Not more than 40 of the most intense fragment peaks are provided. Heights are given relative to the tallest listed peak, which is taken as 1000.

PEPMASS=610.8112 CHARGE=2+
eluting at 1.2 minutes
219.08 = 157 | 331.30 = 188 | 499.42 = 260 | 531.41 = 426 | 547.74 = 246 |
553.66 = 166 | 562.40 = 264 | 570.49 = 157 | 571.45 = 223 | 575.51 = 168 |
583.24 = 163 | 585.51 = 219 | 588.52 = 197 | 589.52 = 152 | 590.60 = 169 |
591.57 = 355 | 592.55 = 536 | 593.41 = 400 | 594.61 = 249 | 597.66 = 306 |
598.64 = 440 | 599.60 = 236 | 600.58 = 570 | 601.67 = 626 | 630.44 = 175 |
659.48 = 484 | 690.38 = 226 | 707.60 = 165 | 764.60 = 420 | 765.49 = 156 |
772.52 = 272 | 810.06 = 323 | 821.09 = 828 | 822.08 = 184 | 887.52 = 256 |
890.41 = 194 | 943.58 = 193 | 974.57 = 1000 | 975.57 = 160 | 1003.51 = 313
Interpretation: DMSDLQSLIAK (confidence 0.99)
Bonds covered: 7 of 10; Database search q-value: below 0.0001; Precursor neutral mass: 1219.608 Da; Stretches of unproven order: D1-M2, S7-L8, A10-K11
Assigned peaks:
219.08 = 157 (a2) | 331.30 = 188 (y3) | 499.42 = 260 (?) | 531.41 = 426 (y5) | 547.74 = 246 (?) |
553.66 = 166 (?) | 562.40 = 264 (b5) | 570.49 = 157 (?) | 571.45 = 223 (?) | 575.51 = 168 (?) |
583.24 = 163 (?) | 585.51 = 219 (?) | 588.52 = 197 (?) | 589.52 = 152 (?) | 590.60 = 169 (?) |
591.57 = 355 (?) | 592.55 = 536 (?) | 593.41 = 400 (?) | 594.61 = 249 (?) | 597.66 = 306 (?) |
598.64 = 440 (?) | 599.60 = 236 (?) | 600.58 = 570 (?) | 601.67 = 626 (parent-H2O^2) | 630.44 = 175 (?) |
659.48 = 484 (y6) | 690.38 = 226 (b6) | 707.60 = 165 (?) | 764.60 = 420 (?) | 765.49 = 156 (?) |
772.52 = 272 (y7) | 810.06 = 323 (?) | 821.09 = 828 (?) | 822.08 = 184 (?) | 887.52 = 256 (y8) |
890.41 = 194 (b8) | 943.58 = 193 (?) | 974.57 = 1000 (y9) | 975.57 = 160 (y9 13C) | 1003.51 = 313 (b9)

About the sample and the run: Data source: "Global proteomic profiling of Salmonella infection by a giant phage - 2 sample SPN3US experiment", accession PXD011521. Peptides were produced with trypsin as the protease. MS/MS acquired on LTQ Orbitrap Velos. Expect fragment mass errors of up to 0.5 m/z.